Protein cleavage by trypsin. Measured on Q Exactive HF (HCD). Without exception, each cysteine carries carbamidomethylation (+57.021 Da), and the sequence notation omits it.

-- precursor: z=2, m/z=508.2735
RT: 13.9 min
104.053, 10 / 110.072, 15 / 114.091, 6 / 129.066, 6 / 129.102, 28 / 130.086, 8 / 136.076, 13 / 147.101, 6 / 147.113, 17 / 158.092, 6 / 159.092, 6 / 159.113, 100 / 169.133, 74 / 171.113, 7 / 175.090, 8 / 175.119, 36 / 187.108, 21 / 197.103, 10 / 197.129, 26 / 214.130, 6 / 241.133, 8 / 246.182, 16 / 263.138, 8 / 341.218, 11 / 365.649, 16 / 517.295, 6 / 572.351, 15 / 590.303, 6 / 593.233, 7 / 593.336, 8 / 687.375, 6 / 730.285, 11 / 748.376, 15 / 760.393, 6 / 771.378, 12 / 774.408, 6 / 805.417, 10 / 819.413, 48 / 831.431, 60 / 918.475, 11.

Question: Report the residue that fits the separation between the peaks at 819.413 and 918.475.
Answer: A gap of 99.062 fits valine (V), residue mass 99.068.

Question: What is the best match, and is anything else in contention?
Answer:
1. PVAGTAAAAMR | 0.99

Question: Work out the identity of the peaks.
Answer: 175.119 -> y1; 590.303 -> y6; 748.376 -> y8; 819.413 -> y9; 918.475 -> y10; 197.129 -> b2; 158.092 -> y1-NH3; 169.133 -> a2; 104.053 -> imm M

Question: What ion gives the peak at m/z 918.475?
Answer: The peak at m/z 918.475 is assigned to y10, which represents the last 10 residues (VAGTAAAAMR), charge 1+.

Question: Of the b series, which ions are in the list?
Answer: b2.

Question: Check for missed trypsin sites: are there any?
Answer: The peptide contains none.